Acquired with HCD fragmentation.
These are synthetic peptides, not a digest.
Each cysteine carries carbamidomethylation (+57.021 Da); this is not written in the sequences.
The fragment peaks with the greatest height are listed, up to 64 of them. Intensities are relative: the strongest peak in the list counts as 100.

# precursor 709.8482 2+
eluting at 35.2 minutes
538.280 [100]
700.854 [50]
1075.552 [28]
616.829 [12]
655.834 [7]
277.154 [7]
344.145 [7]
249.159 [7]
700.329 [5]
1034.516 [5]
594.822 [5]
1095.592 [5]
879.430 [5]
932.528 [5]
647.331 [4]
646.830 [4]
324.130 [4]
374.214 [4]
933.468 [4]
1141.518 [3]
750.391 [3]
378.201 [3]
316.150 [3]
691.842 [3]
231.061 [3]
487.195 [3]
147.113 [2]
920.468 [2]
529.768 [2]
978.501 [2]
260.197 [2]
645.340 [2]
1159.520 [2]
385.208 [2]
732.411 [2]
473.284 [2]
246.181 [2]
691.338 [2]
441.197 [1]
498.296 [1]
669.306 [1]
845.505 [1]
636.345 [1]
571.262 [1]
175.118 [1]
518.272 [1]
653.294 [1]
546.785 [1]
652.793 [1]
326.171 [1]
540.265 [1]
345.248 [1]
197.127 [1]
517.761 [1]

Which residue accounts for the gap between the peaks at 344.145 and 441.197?
The two peaks differ by 97.052; this matches proline (P), residue mass 97.053.

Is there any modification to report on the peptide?
None.

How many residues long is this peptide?
It has 12 residues.

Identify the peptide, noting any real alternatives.
  DDIPVENYVAQR	very high, 99%

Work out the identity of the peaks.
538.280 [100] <y9++>
700.854 [50] <?>
1075.552 [28] <y9>
616.829 [12] <?>
655.834 [7] <?>
277.154 [7] <?>
344.145 [7] <b3>
249.159 [7] <?>
700.329 [5] <?>
1034.516 [5] <?>
594.822 [5] <y10++>
1095.592 [5] <?>
879.430 [5] <y7>
932.528 [5] <?>
647.331 [4] <?>
646.830 [4] <?>
324.130 [4] <?>
374.214 [4] <y3>
933.468 [4] <?>
1141.518 [3] <?>
750.391 [3] <y6>
378.201 [3] <?>
316.150 [3] <a3>
691.842 [3] <?>
231.061 [3] <b2>
487.195 [3] <?>
147.113 [2] <?>
920.468 [2] <?>
529.768 [2] <y9-NH3++>
978.501 [2] <y8>
260.197 [2] <?>
645.340 [2] <?>
1159.520 [2] <?>
385.208 [2] <?>
732.411 [2] <?>
473.284 [2] <y4>
246.181 [2] <?>
691.338 [2] <?>
441.197 [1] <b4>
498.296 [1] <?>
669.306 [1] <b6>
845.505 [1] <?>
636.345 [1] <y5>
571.262 [1] <?>
175.118 [1] <y1>
518.272 [1] <?>
653.294 [1] <?>
546.785 [1] <?>
652.793 [1] <?>
326.171 [1] <internal DIP>
540.265 [1] <b5>
345.248 [1] <?>
197.127 [1] <internal PV>
517.761 [1] <?>

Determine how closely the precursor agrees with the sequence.
Error in ppm: -1.3 (calculated m/z 709.8492).